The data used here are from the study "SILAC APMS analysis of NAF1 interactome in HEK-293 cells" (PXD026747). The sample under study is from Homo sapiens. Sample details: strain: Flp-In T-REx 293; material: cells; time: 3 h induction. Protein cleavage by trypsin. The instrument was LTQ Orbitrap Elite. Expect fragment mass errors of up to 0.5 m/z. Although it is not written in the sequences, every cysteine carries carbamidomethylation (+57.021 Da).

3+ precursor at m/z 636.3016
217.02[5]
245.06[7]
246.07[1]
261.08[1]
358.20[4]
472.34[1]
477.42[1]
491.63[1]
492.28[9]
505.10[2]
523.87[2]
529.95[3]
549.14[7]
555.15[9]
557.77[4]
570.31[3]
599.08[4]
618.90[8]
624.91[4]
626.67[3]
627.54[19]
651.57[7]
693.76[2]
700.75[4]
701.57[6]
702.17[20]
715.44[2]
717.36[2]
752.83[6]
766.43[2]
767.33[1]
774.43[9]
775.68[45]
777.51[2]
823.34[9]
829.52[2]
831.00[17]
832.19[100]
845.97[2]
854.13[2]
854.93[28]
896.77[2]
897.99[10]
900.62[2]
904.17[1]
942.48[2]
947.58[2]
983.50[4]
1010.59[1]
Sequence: IMLFTNEDNPHGNDSAK[Label:2H(4)]
Certainty: highly likely, 90%
PTMs: a SILAC label on K17
Molecular formula: C80H119[2H]4N23O29S
Monoisotopic mass: 1905.8829 Da
Precursor mass error: +0.0 ppm
Explained intensity: 54%
Cleavages seen: 4 of 16
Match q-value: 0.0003
Source protein: X-ray repair cross-complementing protein 6 (XRCC6, P12956)
Species: Homo sapiens
Residues the ladder does not order: I1-M2, F4-T5, N6-E7, D8-K17
Fragment matches:
217.02	a2
245.06	b2
358.20	b3
529.95	y10²⁺
555.15	y15³⁺
651.57	y12²⁺
702.17	y13²⁺ or b6-H2O
766.43	y14-H2O²⁺
775.68	y14²⁺
823.34	y15-NH3²⁺ or y15-H2O²⁺
832.19	y15²⁺